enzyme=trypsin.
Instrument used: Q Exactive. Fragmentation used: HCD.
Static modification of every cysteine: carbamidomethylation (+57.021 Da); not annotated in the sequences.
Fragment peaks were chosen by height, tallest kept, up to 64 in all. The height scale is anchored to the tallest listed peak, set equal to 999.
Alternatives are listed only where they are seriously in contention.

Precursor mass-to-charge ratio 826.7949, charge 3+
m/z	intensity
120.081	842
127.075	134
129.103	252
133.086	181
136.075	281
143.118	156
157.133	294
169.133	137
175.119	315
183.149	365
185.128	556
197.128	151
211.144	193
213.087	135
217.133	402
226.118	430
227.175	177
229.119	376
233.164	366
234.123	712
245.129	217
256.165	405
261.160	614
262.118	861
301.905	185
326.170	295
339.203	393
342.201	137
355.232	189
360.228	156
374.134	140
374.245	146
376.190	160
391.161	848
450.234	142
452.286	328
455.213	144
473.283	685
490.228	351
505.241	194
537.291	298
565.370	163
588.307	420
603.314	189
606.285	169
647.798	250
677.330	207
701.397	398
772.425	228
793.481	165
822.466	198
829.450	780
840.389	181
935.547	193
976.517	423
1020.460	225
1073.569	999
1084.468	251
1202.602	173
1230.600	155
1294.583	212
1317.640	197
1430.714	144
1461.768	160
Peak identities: immonium F = 120.081; a2 = 157.133; y1 = 175.119; b2 = 185.128; b3 = 256.165; int. VEP = 326.170; int. PQI = 339.203; y6-H2O++ = 342.201; b4 = 355.232; int. PQIL = 452.286; int. LDEP = 455.213; y4 = 473.283; y10++ = 537.291; int. PQILL = 565.370; y5 = 588.307; y6 = 701.397; y7 = 772.425; b8 = 822.466; y8 = 829.450; b9 = 935.547; y9 = 976.517; y10 = 1073.569; y11 = 1202.602; y12 = 1317.640; y13 = 1430.714
Ranked matches:
1. ALAVEPQILLLDEPFGALDAQVR	confident, 99%
Modified residues: none
Elemental formula: C113H184N28O34
Calculated monoisotopic mass: 2477.3530 Da
Error: +4.0 ppm
Explained intensity: 46%
Stretches of unproven order: A1-L2, E5-I8, A20-V22